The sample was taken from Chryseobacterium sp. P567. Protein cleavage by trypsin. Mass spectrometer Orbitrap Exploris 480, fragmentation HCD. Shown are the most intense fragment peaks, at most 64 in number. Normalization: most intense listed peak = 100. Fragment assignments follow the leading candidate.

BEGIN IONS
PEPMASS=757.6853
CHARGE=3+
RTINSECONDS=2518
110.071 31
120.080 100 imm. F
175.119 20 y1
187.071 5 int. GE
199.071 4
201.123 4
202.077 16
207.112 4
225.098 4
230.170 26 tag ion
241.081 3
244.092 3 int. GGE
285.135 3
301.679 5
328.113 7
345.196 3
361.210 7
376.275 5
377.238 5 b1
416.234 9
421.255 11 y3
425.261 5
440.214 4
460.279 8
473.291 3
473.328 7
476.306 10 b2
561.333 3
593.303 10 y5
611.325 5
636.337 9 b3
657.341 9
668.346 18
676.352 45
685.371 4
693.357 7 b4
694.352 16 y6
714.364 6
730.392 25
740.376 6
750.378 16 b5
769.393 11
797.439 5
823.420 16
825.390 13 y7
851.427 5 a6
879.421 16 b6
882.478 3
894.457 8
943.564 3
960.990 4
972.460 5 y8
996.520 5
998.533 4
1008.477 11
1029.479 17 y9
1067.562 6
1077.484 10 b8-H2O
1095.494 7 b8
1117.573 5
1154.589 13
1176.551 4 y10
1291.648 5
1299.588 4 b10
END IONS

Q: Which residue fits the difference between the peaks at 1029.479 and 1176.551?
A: They sit 147.072 apart, and that matches phenylalanine (F) (residue mass 147.068).

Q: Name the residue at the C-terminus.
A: Arginine, i.e. R.

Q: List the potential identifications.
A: (tmt)-FVC(cam)GGEESFGFMTGDFVR (0.99)